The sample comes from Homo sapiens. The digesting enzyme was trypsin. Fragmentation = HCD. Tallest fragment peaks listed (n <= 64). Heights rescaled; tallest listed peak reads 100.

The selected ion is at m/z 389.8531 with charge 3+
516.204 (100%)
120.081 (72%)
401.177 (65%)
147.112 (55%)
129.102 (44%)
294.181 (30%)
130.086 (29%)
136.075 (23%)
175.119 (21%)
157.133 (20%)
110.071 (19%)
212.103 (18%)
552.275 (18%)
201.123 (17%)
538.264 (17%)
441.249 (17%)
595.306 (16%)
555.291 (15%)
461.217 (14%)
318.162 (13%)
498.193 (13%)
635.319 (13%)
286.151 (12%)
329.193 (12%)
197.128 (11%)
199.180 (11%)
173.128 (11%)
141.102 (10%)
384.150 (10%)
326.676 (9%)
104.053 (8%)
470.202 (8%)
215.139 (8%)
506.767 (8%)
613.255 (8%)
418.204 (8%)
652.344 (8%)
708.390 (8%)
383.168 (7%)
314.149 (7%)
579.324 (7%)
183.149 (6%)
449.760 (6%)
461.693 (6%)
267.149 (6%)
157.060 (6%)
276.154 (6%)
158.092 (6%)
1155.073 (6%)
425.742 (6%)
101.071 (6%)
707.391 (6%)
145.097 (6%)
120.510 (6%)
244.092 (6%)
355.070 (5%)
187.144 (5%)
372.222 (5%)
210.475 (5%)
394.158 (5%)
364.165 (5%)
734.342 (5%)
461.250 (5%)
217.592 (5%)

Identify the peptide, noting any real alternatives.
{"REDDPNFFK": 0.99}

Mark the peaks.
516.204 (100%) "b4"
120.081 (72%) "immonium F"
401.177 (65%) "b3"
147.112 (55%) "y1"
129.102 (44%) "y1-H2O"
294.181 (30%) "y2"
130.086 (29%) "y1-NH3"
136.075 (23%) "?"
175.119 (21%) "?"
157.133 (20%) "?"
110.071 (19%) "?"
212.103 (18%) "int(PN)"
552.275 (18%) "?"
201.123 (17%) "?"
538.264 (17%) "y4-NH3"
441.249 (17%) "y3"
595.306 (16%) "?"
555.291 (15%) "y4"
461.217 (14%) "?"
318.162 (13%) "y5-NH3(2+)"
498.193 (13%) "b4-H2O"
635.319 (13%) "y5-NH3"
286.151 (12%) "b2"
329.193 (12%) "?"
197.128 (11%) "?"
199.180 (11%) "?"
173.128 (11%) "?"
141.102 (10%) "?"
384.150 (10%) "b3-NH3"
326.676 (9%) "y5(2+)"
104.053 (8%) "?"
470.202 (8%) "?"
215.139 (8%) "?"
506.767 (8%) "?"
613.255 (8%) "b5"
418.204 (8%) "?"
652.344 (8%) "y5"
708.390 (8%) "?"
383.168 (7%) "b3-H2O"
314.149 (7%) "?"
579.324 (7%) "?"
183.149 (6%) "?"
449.760 (6%) "?"
461.693 (6%) "?"
267.149 (6%) "?"
157.060 (6%) "?"
276.154 (6%) "?"
158.092 (6%) "?"
1155.073 (6%) "?"
425.742 (6%) "?"
101.071 (6%) "?"
707.391 (6%) "?"
145.097 (6%) "?"
120.510 (6%) "?"
244.092 (6%) "?"
355.070 (5%) "?"
187.144 (5%) "?"
372.222 (5%) "?"
210.475 (5%) "?"
394.158 (5%) "?"
364.165 (5%) "?"
734.342 (5%) "?"
461.250 (5%) "?"
217.592 (5%) "?"

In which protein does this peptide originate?
Glutamate dehydrogenase 2, mitochondrial (GLUD2, P49448), residues 60 to 68 (other genes whose proteins hold it: 1).

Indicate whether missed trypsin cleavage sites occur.
1 (after R1).